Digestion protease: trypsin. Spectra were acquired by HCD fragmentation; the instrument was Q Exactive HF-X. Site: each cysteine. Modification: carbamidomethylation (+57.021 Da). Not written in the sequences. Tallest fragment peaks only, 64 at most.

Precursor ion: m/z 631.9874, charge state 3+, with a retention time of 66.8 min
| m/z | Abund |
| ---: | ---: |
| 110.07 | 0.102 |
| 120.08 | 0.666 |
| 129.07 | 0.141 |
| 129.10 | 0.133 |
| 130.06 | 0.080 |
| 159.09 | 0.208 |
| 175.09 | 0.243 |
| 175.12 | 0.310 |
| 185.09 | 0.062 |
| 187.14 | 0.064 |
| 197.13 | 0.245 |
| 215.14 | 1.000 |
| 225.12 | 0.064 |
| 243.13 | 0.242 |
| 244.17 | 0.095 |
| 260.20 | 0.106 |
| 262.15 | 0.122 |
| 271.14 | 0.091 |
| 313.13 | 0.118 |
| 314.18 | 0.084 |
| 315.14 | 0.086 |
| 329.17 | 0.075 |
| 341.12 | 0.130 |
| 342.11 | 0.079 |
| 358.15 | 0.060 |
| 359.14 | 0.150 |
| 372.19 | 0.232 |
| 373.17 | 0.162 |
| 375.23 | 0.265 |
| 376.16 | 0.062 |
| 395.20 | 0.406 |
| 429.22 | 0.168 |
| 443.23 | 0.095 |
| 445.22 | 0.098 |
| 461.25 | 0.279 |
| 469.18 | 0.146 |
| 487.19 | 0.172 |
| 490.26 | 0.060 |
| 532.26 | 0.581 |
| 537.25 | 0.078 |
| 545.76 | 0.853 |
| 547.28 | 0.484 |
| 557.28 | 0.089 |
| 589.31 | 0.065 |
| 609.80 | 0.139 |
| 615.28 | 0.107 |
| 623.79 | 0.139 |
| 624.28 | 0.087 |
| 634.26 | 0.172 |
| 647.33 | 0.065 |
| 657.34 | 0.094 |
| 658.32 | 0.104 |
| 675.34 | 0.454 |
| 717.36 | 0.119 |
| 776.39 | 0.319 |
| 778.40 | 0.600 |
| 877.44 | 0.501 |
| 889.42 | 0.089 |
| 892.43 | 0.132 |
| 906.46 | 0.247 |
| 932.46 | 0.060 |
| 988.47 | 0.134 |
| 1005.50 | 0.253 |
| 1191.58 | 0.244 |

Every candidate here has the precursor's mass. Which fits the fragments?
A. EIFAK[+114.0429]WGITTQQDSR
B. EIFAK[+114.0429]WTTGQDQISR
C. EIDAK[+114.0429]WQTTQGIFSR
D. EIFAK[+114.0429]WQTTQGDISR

D
b and y ions matched: 6 for A, 7 for B, 4 for C and 12 for D.

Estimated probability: 99%
Labelled peaks:
175.12 y1 +R
262.15 y2 +S
375.23 y3 +I
490.26 y4 +D
547.28 y5 +G
675.34 y6 +Q
776.39 y7 +T
877.44 y8 +T
1005.50 y9 +Q
1191.58 y10 +W
717.36 y11(2+) +K[+114.0429]
243.13 b2 +EI
657.34 y6-H2O
658.32 y6-NH3
329.17 y6-H2O(2+)
988.47 y9-NH3
225.12 b2-H2O
372.19 b3-H2O
443.23 b4-H2O
215.14 a2
314.18 internal-AK[+114.0429]
315.14 internal-WQ
429.22 internal-K[+114.0429]W
461.25 internal-FAK[+114.0429]
557.28 internal-K[+114.0429]WQ
647.33 internal-FAK[+114.0429]W
120.08 Imm-F
159.09 Imm-W